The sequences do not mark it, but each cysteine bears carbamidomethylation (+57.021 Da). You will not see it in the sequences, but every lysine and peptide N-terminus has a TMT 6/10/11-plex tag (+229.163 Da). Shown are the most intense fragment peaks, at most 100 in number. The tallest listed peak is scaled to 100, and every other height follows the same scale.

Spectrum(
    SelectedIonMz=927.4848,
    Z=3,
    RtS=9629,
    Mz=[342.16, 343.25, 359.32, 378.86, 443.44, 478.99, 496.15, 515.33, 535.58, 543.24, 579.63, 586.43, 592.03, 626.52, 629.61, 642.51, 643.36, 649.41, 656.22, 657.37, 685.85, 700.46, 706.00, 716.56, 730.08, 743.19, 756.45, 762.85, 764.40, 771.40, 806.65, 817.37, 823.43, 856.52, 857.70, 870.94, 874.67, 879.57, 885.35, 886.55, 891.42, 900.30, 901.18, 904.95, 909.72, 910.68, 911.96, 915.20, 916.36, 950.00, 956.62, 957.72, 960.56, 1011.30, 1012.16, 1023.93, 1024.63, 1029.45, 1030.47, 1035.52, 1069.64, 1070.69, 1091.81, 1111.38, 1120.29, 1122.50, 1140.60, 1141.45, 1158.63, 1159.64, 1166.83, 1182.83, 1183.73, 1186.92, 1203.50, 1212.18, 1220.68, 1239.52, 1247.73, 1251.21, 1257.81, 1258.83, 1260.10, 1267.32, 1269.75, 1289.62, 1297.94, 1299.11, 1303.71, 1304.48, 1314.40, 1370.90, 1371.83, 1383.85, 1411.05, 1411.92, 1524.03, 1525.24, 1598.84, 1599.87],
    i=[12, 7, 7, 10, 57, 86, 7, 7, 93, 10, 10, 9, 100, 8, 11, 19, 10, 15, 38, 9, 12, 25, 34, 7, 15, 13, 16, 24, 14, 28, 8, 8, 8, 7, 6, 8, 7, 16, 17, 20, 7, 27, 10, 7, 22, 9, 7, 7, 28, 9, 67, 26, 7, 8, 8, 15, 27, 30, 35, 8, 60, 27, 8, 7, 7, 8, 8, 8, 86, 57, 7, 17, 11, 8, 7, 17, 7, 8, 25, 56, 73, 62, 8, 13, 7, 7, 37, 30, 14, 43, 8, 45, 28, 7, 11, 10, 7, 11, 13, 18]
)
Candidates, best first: {"IAEVNEALIDILVEEEDCHALR": 0.99}
Chemical formula: C117[13C]4H199N30[15N]O41S
Theoretical neutral mass: 2779.4265 Da
Precursor error: +2.2 ppm
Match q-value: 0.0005
Species: Paratrimastix pyriformis
Neutral mass: 2779.433 Da
Termini: one end was not made by the enzyme
Order taken from the database: I1-E3, C18-H19, A20-L21
Peaks accounted for: 359.32 y3, 656.22 y5, 771.40 y6, 900.30 y7, 1029.45 y8, 1158.63 y9, 1257.81 y10, 629.61 y10++, 1370.90 y11, 685.85 y11++, 1598.84 y13, 856.52 y14++, 543.24 b3, 642.51 b4, 756.45 b5, 885.35 b6, 443.44 b6++, 956.62 b7, 478.99 b7++, 1069.64 b8, 535.58 b8++, 1182.83 b9, 592.03 b9++, 1297.94 b10, 1411.05 b11, 706.00 b11++, 1524.03 b12, 762.85 b12++, 1303.71 b21++, 1140.60 y9-H2O, 1141.45 y9-NH3, 1239.52 y10-H2O, 1269.75 a10, 643.36 b4 isotope, 657.37 y5 isotope, 901.18 y7 isotope, 957.72 b7 isotope, 1070.69 b8 isotope, 1159.64 y9 isotope, 1183.73 b9 isotope, 1258.83 y10 isotope, 1299.11 b10 isotope, 1371.83 y11 isotope, 1411.92 b11 isotope

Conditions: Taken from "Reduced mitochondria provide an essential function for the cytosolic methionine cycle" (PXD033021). Material from Paratrimastix pyriformis was analysed. Peptides were generated by digestion with trypsin. The mass spectrometer used was Orbitrap Fusion, with CID as the fragmentation method. Low-resolution MS/MS; allow 0.5 m/z on fragment masses.